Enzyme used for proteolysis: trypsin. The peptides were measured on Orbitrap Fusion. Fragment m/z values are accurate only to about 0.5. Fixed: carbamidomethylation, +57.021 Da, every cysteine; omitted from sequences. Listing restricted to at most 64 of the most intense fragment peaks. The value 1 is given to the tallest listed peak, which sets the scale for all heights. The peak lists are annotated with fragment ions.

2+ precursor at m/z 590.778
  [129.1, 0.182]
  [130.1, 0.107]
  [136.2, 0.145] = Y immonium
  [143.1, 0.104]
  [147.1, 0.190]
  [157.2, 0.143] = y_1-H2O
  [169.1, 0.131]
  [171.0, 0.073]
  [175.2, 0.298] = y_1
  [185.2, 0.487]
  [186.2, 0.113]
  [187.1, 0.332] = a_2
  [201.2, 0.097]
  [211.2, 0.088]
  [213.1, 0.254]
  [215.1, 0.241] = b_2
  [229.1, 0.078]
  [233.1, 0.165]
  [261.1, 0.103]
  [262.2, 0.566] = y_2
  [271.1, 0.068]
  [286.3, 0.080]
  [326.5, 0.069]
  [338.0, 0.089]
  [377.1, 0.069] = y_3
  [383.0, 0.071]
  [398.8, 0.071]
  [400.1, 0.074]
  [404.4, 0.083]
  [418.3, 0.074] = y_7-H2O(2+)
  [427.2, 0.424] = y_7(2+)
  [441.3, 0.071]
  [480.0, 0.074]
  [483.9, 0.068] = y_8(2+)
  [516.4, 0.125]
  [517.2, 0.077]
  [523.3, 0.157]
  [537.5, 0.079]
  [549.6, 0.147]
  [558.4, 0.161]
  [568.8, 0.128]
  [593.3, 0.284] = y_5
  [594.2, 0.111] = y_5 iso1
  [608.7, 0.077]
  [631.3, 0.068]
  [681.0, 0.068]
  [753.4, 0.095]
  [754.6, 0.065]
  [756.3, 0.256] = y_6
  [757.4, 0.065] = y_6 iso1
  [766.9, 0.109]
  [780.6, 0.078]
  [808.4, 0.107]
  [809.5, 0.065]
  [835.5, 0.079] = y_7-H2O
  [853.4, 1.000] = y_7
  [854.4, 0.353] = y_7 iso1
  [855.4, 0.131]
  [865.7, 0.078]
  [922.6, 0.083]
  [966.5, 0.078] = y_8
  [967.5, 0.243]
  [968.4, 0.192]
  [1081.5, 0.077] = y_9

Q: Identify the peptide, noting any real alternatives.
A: VDLPYSEDSR (confidence 99%)

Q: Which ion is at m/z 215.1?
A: It is b_2 at m/z 215.1: the first 2 residues (VD), charge 1+.

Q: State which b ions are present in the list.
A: b2.